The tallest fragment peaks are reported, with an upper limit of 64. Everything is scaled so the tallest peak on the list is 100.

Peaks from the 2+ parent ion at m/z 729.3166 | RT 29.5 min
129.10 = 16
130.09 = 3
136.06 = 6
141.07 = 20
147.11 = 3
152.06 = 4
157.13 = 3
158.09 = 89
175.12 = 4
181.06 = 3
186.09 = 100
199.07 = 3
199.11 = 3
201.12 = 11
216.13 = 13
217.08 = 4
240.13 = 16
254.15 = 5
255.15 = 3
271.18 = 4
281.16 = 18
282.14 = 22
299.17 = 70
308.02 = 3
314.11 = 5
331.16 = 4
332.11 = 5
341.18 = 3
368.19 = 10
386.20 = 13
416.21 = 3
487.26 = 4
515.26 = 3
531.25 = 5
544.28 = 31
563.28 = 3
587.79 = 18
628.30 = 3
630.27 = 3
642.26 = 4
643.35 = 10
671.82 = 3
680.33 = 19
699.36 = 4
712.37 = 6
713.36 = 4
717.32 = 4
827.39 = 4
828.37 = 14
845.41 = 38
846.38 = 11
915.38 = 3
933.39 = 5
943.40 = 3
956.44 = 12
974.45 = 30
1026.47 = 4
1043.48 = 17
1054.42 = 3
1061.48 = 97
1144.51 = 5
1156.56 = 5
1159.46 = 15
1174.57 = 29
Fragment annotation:
147.11	y1
314.11	y2
642.26	y5
828.37	y7
943.40	y8
1159.46	y10
186.09	b2
299.17	b3
386.20	b4
630.27	b6
1144.51	b11
129.10	y1-18
130.09	y1-17
216.13	y2-98
331.16	y3-98
487.26	y4-98
544.28	y5-98
643.35	y6-98
845.41	y8-98
974.45	y9-98
1054.42	y9-18
1061.48	y10-98
531.25	y10-98^2
1174.57	y11-98
587.79	y11-98^2
281.16	b3-18
282.14	b3-17
368.19	b4-18
158.09	a2
271.18	a3
680.33	p-98^2
199.07	int. SE-18
201.12	int. LS
217.08	int. SE
332.11	int. SED
Candidates:
- NALSEDSVGRDS[Phospho]K: very high
Mods: phosphorylation on S12; Molecular formula: C54H93N18O27P; Precursor error: -0.6 ppm; Intensity explained: 81%; Bonds covered: 8 of 12; Organism: Mus musculus

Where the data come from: The sample was obtained from Mus musculus. Conditions of this sample: material: CD11b+ myeloid bone marrow cells; genotype: Ptpn11 D61G heterozygous; time: 2 h; medium: serum-free medium; extract: TiO2-enriched phosphopeptides. Proteolysis: trypsin. The spectra were recorded on Q Exactive.